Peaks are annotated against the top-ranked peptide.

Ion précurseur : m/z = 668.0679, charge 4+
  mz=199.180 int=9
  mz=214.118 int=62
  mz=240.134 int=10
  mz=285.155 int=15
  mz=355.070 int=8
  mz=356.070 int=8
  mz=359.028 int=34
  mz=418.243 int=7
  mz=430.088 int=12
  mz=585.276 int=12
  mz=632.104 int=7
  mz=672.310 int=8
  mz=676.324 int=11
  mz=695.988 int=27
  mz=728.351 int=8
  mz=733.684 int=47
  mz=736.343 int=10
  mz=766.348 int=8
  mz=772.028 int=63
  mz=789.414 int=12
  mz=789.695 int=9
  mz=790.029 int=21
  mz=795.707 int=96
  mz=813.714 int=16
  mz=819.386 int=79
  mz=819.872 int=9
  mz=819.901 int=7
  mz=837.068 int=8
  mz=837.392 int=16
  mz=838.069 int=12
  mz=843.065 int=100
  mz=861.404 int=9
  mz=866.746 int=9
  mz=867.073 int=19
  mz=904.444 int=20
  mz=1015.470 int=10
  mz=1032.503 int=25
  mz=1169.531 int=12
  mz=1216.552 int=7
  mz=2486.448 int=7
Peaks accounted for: y3 (418.243), y5 (676.324), y6 (789.414), y7 (904.444), y8 (1032.503), y9²⁺ (585.276), y12²⁺ (736.343), y17³⁺ (672.310), y18³⁺ (695.988), y19³⁺ (733.684), y20³⁺ (772.028), y21³⁺ (795.707), y23³⁺ (843.065), y24³⁺ (866.746), b3 (214.118), b4 (285.155), b17²⁺ (819.386), y8-NH3 (1015.470), y24³⁺ M+1 (867.073)
Best match: AAAAADLANRSGESNTHQDIEEKDR [99%]
Mods: none
Formula: C106H173N37O44
Calculated monoisotopic mass: 2668.2437 Da
Mass error: -0.5 ppm
Backbone bonds with an ion: 15 of 24

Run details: Organisms in this study: Homo sapiens and Mus musculus. enzyme=trypsin. The spectra were recorded on Q Exactive.